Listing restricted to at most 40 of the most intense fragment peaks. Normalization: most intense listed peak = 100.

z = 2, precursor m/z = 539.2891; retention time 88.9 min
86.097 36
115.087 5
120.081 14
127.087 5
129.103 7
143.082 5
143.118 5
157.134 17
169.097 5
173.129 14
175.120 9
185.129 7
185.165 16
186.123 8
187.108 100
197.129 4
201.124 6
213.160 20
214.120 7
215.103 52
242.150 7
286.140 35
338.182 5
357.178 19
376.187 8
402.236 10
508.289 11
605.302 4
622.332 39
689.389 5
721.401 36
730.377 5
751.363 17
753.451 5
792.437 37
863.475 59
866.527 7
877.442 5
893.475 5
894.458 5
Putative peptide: DVAAVNGLYR (secure)
Modifications: none; Elemental formula: C47H76N14O15; Calculated monoisotopic mass: 1076.5615 Da; Explained intensity: 71%; Bonds covered: 7 of 9; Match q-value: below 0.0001; Protein: ER membrane protein complex subunit 10 (Emc10, Q3TAS6); Residues: 100-109; Neutral mass: 1076.564 Da; Order not fixed by the main ion series: D1-V2, G7-L8
Fragment annotation:
- y1 +R, 175.120
- y2 +Y, 338.182
- y4 +GL, 508.289
- y5 +N, 622.332
- y6 +V, 721.401
- y7 +A, 792.437
- y8 +A, 863.475
- b2 +DV, 215.103
- b3 +A, 286.140
- b4 +A, 357.178
- y5-NH3, 605.302
- a2, 187.108
- internal AA-CO, 115.087
- internal AA, 143.082
- internal VN-CO, 186.123
- internal VN, 214.120
- internal VAA, 242.150
- imm. L/I, 86.097

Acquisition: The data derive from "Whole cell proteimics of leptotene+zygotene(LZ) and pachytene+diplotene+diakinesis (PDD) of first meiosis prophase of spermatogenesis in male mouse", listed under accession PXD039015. The sample originates from Mus musculus. The proteins were cleaved with trypsin. The instrument in this experiment was Q Exactive Plus; ions were fragmented by HCD.